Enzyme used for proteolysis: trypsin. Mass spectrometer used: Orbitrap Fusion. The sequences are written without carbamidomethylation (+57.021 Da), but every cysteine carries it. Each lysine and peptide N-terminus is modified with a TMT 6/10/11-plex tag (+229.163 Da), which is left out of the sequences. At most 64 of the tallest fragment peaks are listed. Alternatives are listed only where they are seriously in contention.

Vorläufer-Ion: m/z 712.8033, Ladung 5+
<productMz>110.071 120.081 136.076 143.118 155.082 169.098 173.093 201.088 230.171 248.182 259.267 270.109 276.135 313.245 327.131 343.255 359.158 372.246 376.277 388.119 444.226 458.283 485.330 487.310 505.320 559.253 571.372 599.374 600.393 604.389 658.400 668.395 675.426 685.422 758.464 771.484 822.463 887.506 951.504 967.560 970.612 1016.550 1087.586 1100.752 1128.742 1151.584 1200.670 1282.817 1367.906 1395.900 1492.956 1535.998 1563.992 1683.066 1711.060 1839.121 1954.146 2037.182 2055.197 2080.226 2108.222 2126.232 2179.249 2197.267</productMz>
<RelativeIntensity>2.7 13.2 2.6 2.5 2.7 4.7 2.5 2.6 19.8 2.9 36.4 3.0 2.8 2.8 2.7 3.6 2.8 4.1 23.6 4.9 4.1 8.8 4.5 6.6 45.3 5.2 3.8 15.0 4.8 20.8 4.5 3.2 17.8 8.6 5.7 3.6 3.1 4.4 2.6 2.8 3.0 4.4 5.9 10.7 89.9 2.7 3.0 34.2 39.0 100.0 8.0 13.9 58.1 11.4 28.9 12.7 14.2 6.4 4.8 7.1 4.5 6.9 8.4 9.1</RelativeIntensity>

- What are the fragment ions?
  b_9 1395.900
b_6 1128.742
b_11 1563.992
y_2 505.320
a_9 1367.906
b_8 1282.817
b_12 1711.060
y_1 376.277
y_3 604.389
whole tag 230.171
y_4 675.426
b_14 1954.146
a_11 1535.998
immonium F 120.081
b_13 1839.121
a_12 1683.066
a_6 1100.752
b_17 2197.267
b_2 458.283
b_17-H2O 2179.249
b_10 1492.956
b_16 2126.232
y_2-H2O 487.310
b_15-H2O 2037.182
y_8-CH4SO 1087.586
y_5-CH4SO 758.464
int PAFQD 559.253
b_15 2055.197
int PA 169.098
b_16-H2O 2108.222
b_4 658.400
y_7-CH4SO 1016.550
y_6-CH4SO 887.506
int PAFQ 444.226
b_3 571.372
b_5 771.484
b_1 343.255
y_5 822.463
y_9-CH4SO 1200.670
int FQ 276.135
int DTAA 359.158
int PG 155.082
y_8 1151.584
int AE 201.088
y_6 951.504
int TA 173.093

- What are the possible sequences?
  IDLSLKPGLPAFQDTAAVLAEEM(ox)AVEK (0.99)

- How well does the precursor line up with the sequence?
  The m/z calculates to 712.8038, so the error is -0.7 ppm.